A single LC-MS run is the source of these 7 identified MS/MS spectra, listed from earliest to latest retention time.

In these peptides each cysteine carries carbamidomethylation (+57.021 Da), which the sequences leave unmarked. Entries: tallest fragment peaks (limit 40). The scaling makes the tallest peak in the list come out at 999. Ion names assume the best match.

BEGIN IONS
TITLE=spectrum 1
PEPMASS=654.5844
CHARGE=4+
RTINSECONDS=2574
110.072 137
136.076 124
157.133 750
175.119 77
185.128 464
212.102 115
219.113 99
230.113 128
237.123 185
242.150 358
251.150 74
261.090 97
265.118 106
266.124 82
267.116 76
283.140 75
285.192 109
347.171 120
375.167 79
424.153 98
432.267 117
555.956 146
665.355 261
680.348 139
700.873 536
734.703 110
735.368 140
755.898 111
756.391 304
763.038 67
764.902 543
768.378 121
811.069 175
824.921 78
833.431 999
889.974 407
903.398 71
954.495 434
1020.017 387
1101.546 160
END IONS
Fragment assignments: 175.119 = y1, 432.267 = y3, 665.355 = y12++, 700.873 = y13++, 764.902 = y14++, 833.431 = y15++, 555.956 = y15+++, 889.974 = y16++, 954.495 = y17++, 1020.017 = y18++, 680.348 = y18+++, 1101.546 = y19++, 734.703 = y19+++, 768.378 = y20+++, 811.069 = y22+++, 185.128 = b2, 242.150 = b3, 755.898 = y14-H2O++, 756.391 = y14-NH3++, 824.921 = y15-NH3++, 157.133 = a2, 212.102 = int GAT-H2O, 230.113 = int GAT, 237.123 = int TY-CO, 251.150 = int IH, 261.090 = int ME, 265.118 = int TY, 266.124 = int HQ, 424.153 = int YME, 110.072 = imm. H, 136.076 = imm. Y
Likeliest peptide: LAGATYMEIHQAGGGIHFTVERTR
Match probability: 99%

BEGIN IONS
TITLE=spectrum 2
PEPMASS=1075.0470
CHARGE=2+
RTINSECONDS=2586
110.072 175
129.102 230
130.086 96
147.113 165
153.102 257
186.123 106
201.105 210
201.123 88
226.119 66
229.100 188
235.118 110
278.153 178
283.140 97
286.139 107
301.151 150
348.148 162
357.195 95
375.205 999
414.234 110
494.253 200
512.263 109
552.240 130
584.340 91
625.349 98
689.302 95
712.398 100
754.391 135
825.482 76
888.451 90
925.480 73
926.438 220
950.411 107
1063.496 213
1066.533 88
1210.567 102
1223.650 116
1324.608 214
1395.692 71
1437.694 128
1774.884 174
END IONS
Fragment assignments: 147.113 = y1, 278.153 = y2, 375.205 = y3, 512.263 = y4, 625.349 = y5, 754.391 = y6, 926.438 = y8, 1063.496 = y9, 1210.567 = y10, 1324.608 = y11, 1437.694 = y12, 186.123 = b2, 301.151 = b3, 414.234 = b4, 584.340 = b6, 712.398 = b7, 825.482 = b8, 1223.650 = b11, 1395.692 = b13, 1774.884 = b16, 129.102 = y1-H2O, 130.086 = y1-NH3, 357.195 = y3-H2O, 494.253 = y4-H2O, 283.140 = b3-H2O, 1066.533 = parent-NH3++, 201.105 = int PM-CO, 229.100 = int PM, 235.118 = int HP, 286.139 = int DIG, 110.072 = imm. H
Likeliest peptide: GKDIGLQINFHGDELHPMK
Match probability: 99%

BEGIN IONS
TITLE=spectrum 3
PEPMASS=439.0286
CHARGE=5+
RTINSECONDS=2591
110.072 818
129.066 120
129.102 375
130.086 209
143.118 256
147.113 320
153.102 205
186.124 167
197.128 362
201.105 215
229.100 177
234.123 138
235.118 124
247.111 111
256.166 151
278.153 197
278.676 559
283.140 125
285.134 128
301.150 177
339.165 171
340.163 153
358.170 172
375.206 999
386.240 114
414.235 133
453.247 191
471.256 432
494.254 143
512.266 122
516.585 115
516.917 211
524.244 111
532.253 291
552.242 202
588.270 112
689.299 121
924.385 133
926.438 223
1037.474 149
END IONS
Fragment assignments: 147.113 = y1, 278.153 = y2, 375.206 = y3, 512.266 = y4, 926.438 = y8, 532.253 = y9++, 129.102 = y1-H2O, 130.086 = y1-NH3, 494.254 = y4-H2O, 414.235 = int KDIG, 110.072 = imm. H
Likeliest peptide: (ac)-GKDIGLQINFHGDELHPMK
Match probability: 90%

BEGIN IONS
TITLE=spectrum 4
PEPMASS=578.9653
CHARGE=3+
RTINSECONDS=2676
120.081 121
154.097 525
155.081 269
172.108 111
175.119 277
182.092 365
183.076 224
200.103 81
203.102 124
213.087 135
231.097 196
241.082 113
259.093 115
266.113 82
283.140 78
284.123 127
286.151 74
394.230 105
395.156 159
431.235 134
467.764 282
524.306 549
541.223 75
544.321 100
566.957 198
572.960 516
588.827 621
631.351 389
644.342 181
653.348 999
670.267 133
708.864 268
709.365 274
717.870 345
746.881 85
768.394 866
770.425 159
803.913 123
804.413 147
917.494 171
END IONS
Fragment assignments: 175.119 = y1, 431.235 = y3, 544.321 = y4, 631.351 = y5, 394.230 = y6++, 467.764 = y7++, 524.306 = y8++, 588.827 = y9++, 653.348 = y10++, 717.870 = y11++, 768.394 = y12++, 803.913 = y13++, 200.103 = b2, 286.151 = y2-NH3, 770.425 = y6-NH3, 917.494 = y7-NH3, 644.342 = y10-H2O++, 708.864 = y11-H2O++, 182.092 = b2-H2O, 183.076 = b2-NH3, 283.140 = b3-H2O, 284.123 = b3-NH3, 541.223 = b5-H2O, 670.267 = b6-H2O, 172.108 = a2, 572.960 = parent-H2O+++, 203.102 = int TE-CO, 213.087 = int TE-H2O, 231.097 = int TE, 241.082 = int EE-H2O, 259.093 = int EE, 120.081 = imm. F, 709.365 = y11-H2O++ isotope, 804.413 = y13++ isotope
Likeliest peptide: QATEEELFRSLQQR
Match probability: 99%

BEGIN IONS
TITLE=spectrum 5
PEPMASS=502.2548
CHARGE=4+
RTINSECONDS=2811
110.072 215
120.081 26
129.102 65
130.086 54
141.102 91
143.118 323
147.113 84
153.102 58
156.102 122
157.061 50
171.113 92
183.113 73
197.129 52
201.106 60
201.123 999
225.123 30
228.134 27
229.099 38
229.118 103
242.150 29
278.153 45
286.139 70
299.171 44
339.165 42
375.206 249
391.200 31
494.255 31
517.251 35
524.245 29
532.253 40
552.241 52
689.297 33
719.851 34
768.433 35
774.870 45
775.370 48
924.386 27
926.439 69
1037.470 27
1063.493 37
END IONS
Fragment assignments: 147.113 = y1, 278.153 = y2, 375.206 = y3, 926.439 = y8, 1063.493 = y9, 532.253 = y9++, 129.102 = y1-H2O, 130.086 = y1-NH3, 494.255 = y4-H2O, 774.870 = y13-NH3++, 299.171 = int GLQ, 110.072 = imm. H, 120.081 = imm. F, 775.370 = y13-NH3++ isotope
Likeliest peptide: (ac)-DIGLQINFHGDELHPMK
Match probability: 90%

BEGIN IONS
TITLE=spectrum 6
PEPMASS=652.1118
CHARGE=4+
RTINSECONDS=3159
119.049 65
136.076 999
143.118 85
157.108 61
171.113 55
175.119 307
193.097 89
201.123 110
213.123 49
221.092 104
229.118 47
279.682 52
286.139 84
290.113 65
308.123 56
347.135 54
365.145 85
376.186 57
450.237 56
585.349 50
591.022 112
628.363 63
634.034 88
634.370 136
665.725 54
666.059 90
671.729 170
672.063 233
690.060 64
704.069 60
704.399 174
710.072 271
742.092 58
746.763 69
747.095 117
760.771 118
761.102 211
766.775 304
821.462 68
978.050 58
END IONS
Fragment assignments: 175.119 = y1, 279.682 = y4++, 591.022 = y14+++, 634.034 = y15+++, 671.729 = y16+++, 710.072 = y17+++, 766.775 = y19+++, 308.123 = b3, 365.145 = b4, 157.108 = y1-H2O, 290.113 = b3-H2O, 347.135 = b4-H2O, 143.118 = int GL-CO, 171.113 = int GL, 193.097 = int GY-CO, 201.123 = int LD-CO, 221.092 = int GY, 229.118 = int LD, 286.139 = int GLD, 136.076 = imm. Y, 634.370 = y15+++ isotope, 672.063 = y16+++ isotope
Likeliest peptide: SGYGLDLETELKMLRVIERARR
Match probability: 90%

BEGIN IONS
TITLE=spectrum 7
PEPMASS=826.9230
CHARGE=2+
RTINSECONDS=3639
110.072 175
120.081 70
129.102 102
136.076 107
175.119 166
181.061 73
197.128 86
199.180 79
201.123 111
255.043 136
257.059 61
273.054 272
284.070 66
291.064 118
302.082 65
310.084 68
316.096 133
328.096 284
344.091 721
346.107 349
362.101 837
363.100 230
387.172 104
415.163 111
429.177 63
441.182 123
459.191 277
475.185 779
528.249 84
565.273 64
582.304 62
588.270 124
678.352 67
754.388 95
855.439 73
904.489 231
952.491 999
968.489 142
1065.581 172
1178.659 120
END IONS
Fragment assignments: 175.119 = y1, 582.304 = y4, 754.388 = y6, 855.439 = y7, 952.491 = y8, 1065.581 = y9, 1178.659 = y10, 565.273 = y4-NH3, 136.076 = imm. Y
Likeliest peptide: (carb)-CSAILLPTTAYMLR
Match probability: 90%

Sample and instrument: Taxon: Homo sapiens. Cleaved with trypsin. Fragmentation type: HCD.